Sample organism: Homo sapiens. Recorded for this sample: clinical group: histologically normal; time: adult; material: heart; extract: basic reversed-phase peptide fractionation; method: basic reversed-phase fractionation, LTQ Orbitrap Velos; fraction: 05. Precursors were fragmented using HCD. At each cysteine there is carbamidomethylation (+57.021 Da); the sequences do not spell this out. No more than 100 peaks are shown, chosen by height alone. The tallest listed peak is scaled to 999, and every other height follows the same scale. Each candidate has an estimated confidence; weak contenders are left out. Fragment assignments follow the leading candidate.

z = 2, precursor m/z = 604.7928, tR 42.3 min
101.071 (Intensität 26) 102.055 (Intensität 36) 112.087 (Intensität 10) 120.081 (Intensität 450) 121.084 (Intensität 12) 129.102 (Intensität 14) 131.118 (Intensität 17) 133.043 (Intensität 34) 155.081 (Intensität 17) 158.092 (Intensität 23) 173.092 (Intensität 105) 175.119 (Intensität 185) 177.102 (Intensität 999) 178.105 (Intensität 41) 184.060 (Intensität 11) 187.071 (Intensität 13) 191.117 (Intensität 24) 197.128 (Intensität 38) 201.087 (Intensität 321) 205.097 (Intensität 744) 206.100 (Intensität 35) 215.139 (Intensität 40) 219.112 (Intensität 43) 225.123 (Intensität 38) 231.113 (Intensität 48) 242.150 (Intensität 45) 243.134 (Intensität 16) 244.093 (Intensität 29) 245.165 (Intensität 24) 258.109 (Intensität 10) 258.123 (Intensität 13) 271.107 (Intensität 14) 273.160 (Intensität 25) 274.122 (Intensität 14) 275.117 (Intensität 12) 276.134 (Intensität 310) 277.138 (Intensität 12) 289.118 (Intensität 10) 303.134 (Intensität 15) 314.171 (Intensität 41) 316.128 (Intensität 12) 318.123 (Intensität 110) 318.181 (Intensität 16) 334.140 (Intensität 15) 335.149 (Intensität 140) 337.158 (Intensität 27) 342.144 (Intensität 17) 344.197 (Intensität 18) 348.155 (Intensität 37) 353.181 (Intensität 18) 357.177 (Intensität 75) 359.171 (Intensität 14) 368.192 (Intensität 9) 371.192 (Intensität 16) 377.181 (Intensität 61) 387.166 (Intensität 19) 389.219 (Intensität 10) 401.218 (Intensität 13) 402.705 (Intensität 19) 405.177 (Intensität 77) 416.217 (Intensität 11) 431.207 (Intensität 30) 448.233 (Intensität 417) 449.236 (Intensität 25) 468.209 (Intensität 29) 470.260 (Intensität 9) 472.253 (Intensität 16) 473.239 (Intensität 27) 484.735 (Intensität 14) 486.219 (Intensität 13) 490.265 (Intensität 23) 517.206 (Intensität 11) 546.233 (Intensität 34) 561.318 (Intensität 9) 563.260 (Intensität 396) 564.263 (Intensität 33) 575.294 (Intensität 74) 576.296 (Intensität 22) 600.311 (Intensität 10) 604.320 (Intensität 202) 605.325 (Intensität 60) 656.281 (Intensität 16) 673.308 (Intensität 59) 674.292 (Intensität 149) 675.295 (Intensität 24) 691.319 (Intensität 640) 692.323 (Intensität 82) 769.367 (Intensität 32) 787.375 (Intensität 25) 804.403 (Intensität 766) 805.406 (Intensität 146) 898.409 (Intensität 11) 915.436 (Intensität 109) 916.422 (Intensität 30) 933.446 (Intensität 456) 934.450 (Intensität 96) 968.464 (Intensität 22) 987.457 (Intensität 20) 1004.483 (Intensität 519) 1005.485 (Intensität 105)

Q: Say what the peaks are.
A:
* 101.071 = immonium Q
* 102.055 = immonium E
* 112.087 = immonium R-NH3
* 120.081 = immonium F
* 121.084 = immonium F isotope
* 133.043 = immonium C(cam)
* 158.092 = y1-NH3
* 173.092 = internal AE-CO
* 175.119 = y1
* 177.102 = a2
* 178.105 = a2 isotope
* 191.117 = internal FA-CO
* 201.087 = internal AE
* 205.097 = b2
* 206.100 = b2 isotope
* 215.139 = internal EL-CO
* 219.112 = internal FA
* 225.123 = internal EL-H2O
* 242.150 = internal LQ
* 243.134 = internal EL
* 244.093 = internal QD
* 258.123 = b3-H2O
* 274.122 = internal LC
* 276.134 = b3
* 277.138 = b3 isotope
* 314.171 = internal AEL
* 318.123 = y2-NH3
* 335.149 = y2
* 337.158 = y5-H2O^2
* 348.155 = internal FAE
* 353.181 = internal ELQ-H2O
* 357.177 = internal LQD
* 371.192 = internal ELQ
* 377.181 = a4
* 387.166 = b4-H2O
* 402.705 = y6^2
* 405.177 = b4
* 431.207 = y3-NH3
* 448.233 = y3
* 449.236 = y3 isotope
* 470.260 = internal LQDL
* 486.219 = internal ELQD
* 517.206 = internal QDLC
* 546.233 = y4-NH3
* 563.260 = y4
* 564.263 = y4 isotope
* 673.308 = y5-H2O
* 674.292 = y5-NH3
* 675.295 = y5-NH3 isotope
* 691.319 = y5
* 692.323 = y5 isotope
* 787.375 = y6-NH3
* 804.403 = y6
* 805.406 = y6 isotope
* 915.436 = y7-H2O
* 916.422 = y7-NH3
* 933.446 = y7
* 934.450 = y7 isotope
* 987.457 = y8-NH3
* 1004.483 = y8
* 1005.485 = y8 isotope

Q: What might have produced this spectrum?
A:
1) GFAELQDLCR (prob. 0.99)

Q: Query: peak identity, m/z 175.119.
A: m/z 175.119 is y1: the last residue (R), charge 1+.

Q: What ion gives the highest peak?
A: Ion a2 is the peak at m/z 177.102: the first 2 residues (GF), charge 1+, minus CO.

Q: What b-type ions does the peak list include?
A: b2, b3 and b4.

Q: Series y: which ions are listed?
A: y1, y2, y3, y4, y5, y6, y7 and y8.